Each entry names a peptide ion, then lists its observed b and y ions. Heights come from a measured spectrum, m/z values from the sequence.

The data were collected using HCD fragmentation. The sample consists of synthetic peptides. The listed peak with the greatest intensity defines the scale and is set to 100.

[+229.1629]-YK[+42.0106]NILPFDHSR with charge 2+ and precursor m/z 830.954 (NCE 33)
175.119 15 y_1
262.151 5 y_2
393.234 17 b_1
399.210 100 y_3
514.237 3 y_4
563.339 14 b_2
677.382 24 b_3
700.382 2 b_9^2+
743.898 3 b_10^2+
758.358 20 y_6
790.466 29 b_4
871.442 9 y_7
903.550 29 b_5
984.526 3 y_8
1098.569 6 y_9
1147.671 1 b_7
1262.698 14 b_8
1268.675 5 y_10

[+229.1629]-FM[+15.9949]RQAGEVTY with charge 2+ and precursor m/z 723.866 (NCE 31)
182.081 35 y_1
283.129 77 y_2
377.239 15 b_1
382.197 4 y_3
440.239 6 b_5^2+
468.750 4 b_6^2+
524.274 8 b_2
533.271 100 b_7^2+
568.261 1 y_5
582.805 62 b_8^2+
633.329 75 b_9^2+
680.375 4 b_3
767.357 2 y_7
879.471 2 b_5
923.458 12 y_8
936.492 2 b_6
1065.535 27 b_7
1070.494 5 y_9
1164.603 14 b_8

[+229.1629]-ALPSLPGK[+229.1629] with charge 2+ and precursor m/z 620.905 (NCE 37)
301.207 85 b_1
376.276 12 y_1
414.291 85 b_2
433.297 3 y_2
511.344 2 b_3
530.350 100 y_3
598.376 15 b_4
643.434 10 y_4
711.460 19 b_5
730.466 7 y_5
827.519 64 y_6
940.603 8 y_7

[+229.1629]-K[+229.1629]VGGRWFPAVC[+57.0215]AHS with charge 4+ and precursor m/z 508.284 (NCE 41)
106.050 4 y_1
243.109 33 y_2
294.218 12 b_1^2+
314.146 3 y_3
319.552 18 b_5^3+
343.752 6 b_2^2+
371.171 2 y_7^2+
381.578 4 b_6^3+
400.773 6 b_4^2+
430.601 31 b_7^3+
462.952 45 b_8^3+
474.177 6 y_4
478.824 14 b_5^2+
486.631 100 b_9^3+
519.654 29 b_10^3+
571.864 5 b_6^2+
572.997 9 b_11^3+
573.245 2 y_5
587.428 6 b_1
642.363 1 b_13^3+
644.282 3 y_6
645.398 16 b_7^2+
693.924 17 b_8^2+
729.443 71 b_9^2+
741.335 3 y_7
778.977 17 b_10^2+
858.992 2 b_11^2+

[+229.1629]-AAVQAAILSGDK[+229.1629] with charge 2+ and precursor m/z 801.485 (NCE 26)
301.207 17 b_1
372.244 24 b_2
376.276 100 y_1
471.313 34 b_3
491.303 4 y_2
548.324 19 y_3
599.371 23 b_4
635.356 32 y_4
670.409 24 b_5
741.446 24 b_6
748.440 35 y_5
854.530 30 b_7
861.524 15 y_6
932.561 12 y_7
967.614 17 b_8
1003.599 14 y_8
1054.646 7 b_9
1131.657 15 y_9
1226.694 18 b_11
1230.725 6 y_10
1301.763 5 y_11

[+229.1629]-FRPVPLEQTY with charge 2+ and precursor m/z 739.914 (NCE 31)
182.081 16 y_1
283.129 23 y_2
377.239 2 b_1
411.187 3 y_3
413.760 6 b_5^2+
470.303 11 b_6^2+
533.340 8 b_2
534.824 59 b_7^2+
540.230 1 y_4
598.853 100 b_8^2+
630.393 1 b_3
649.377 61 b_9^2+
729.461 29 b_4
750.367 16 y_6
939.598 13 b_6
946.488 2 y_8
1068.640 43 b_7
1102.589 2 y_9
1196.699 20 b_8
1297.747 2 b_9